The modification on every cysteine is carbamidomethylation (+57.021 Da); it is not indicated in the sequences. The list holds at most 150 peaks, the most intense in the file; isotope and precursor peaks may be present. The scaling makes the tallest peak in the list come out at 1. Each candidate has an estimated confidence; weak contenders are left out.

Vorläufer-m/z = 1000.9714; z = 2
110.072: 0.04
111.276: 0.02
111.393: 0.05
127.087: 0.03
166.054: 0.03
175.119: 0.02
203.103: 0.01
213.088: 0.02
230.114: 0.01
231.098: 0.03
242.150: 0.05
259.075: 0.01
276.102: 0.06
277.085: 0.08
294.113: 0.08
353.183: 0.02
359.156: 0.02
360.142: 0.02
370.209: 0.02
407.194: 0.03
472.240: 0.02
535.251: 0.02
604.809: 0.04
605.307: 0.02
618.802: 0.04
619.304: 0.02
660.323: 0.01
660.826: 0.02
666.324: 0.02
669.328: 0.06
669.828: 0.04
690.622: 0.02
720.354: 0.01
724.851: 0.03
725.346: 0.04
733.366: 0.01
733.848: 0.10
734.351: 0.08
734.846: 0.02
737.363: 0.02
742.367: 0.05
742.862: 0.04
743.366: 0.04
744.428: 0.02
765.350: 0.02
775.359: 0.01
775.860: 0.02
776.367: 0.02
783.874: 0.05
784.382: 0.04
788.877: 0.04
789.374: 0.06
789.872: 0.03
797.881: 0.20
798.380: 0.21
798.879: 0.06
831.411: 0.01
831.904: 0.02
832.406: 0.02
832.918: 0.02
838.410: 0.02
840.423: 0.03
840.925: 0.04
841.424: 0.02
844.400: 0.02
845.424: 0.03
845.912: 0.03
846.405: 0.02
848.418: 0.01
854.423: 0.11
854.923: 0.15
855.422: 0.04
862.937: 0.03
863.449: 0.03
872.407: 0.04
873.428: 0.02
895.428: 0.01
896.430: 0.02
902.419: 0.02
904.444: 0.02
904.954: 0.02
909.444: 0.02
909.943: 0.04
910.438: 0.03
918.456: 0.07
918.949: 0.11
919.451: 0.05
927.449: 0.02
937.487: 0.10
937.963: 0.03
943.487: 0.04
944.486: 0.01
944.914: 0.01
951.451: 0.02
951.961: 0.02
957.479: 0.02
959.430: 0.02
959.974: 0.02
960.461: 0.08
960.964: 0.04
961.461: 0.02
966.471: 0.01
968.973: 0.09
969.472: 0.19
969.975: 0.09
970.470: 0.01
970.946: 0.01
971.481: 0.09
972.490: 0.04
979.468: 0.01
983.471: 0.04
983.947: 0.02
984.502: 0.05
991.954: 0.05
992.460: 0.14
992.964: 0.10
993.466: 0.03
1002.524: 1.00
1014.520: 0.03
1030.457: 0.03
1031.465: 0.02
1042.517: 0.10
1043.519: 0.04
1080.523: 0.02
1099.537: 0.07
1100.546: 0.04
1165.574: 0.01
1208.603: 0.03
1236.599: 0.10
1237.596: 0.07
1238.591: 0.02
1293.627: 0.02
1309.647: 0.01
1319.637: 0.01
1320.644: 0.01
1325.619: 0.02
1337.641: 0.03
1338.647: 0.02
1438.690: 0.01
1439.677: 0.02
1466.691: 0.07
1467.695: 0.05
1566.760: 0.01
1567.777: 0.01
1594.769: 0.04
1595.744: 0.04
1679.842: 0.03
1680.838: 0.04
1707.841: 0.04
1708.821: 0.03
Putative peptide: TEELNREVAGHTEQLQM[+15.9949] [99%]
Chemical formula: C81H133N25O32S
Mass error: +0.7 ppm
Intensity explained: 59%
Bonds covered: 12 of 16
Protein's organism: Homo sapiens
Observed mass: 1999.928 Da
Specificity: one end was not made by the enzyme
Annotated peaks:
* 166.054 = y1
* 294.113 = y2
* 407.194 = y3
* 535.251 = y4
* 765.350 = y6
* 902.419 = y7
* 959.430 = y8
* 1030.457 = y9
* 231.098 = b2
* 360.142 = b3
* 872.407 = b7
* 971.481 = b8
* 1042.517 = b9
* 1099.537 = b10
* 1236.599 = b11
* 618.802 = b11²⁺
* 1337.641 = b12
* 669.328 = b12²⁺
* 1466.691 = b13
* 733.848 = b13²⁺
* 1594.769 = b14
* 797.881 = b14²⁺
* 1707.841 = b15
* 854.423 = b15²⁺
* 918.456 = b16²⁺
* 230.114 = y2-CH4SO
* 276.102 = y2-H2O
* 277.085 = y2-NH3
* 838.410 = y7-CH4SO
* 895.428 = y8-CH4SO
* 966.471 = y9-CH4SO
* 213.088 = b2-H2O
* 725.346 = b6-H2O
* 1319.637 = b12-H2O
* 660.323 = b12-H2O²⁺
* 660.826 = b12-NH3²⁺
* 724.851 = b13-H2O²⁺
* 788.877 = b14-H2O²⁺
* 789.374 = b14-NH3²⁺
* 845.424 = b15-H2O²⁺
* 845.912 = b15-NH3²⁺
* 909.444 = b16-H2O²⁺
* 909.943 = b16-NH3²⁺
* 203.103 = a2
* 943.487 = a8
* 1014.520 = a9
* 1208.603 = a11
* 1309.647 = a12
* 1438.690 = a13
* 1566.760 = a14
* 1679.842 = a15
* 968.973 = parent-CH4SO²⁺
* 991.954 = parent-H2O²⁺
* 992.460 = parent-NH3²⁺
* 242.150 = internal QL
* 359.156 = internal TEQ
* 370.209 = internal QLQ
* 472.240 = internal TEQL
* 110.072 = imm H
* 619.304 = b11²⁺+i
* 669.828 = b12²⁺+i
* 734.351 = b13²⁺+i
* 734.846 = b13²⁺+2i
* 789.872 = b14-NH3²⁺+i
* 798.380 = b14²⁺+i
* 798.879 = b14²⁺+2i
* 854.923 = b15²⁺+i
* 855.422 = b15²⁺+2i
* 910.438 = b16-NH3²⁺+i
* 944.486 = a8+i
* 969.472 = parent-CH4SO²⁺+i
* 969.975 = parent-CH4SO²⁺+2i
* 970.470 = parent-CH4SO²⁺+3i
* 972.490 = b8+i
* 992.964 = parent-NH3²⁺+i
* 993.466 = parent-NH3²⁺+2i
* 1031.465 = y9+i
* 1043.519 = b9+i
* 1100.546 = b10+i
* 1237.596 = b11+i
* 1238.591 = b11+2i
* 1320.644 = b12-H2O+i
* 1338.647 = b12+i
* 1467.695 = b13+i
* 1680.838 = a15+i

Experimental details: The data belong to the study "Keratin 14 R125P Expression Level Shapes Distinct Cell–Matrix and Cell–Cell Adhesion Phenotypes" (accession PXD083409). Taxon: Homo sapiens. Sample conditions: material: integrin adhesion complexes from keratinocytes; time: 72 h culture; extract: DTBP-crosslinked integrin adhesion complex isolation, in-gel trypsin digestion. Protein cleavage by trypsin. For these measurements the instrument was Q Exactive HF.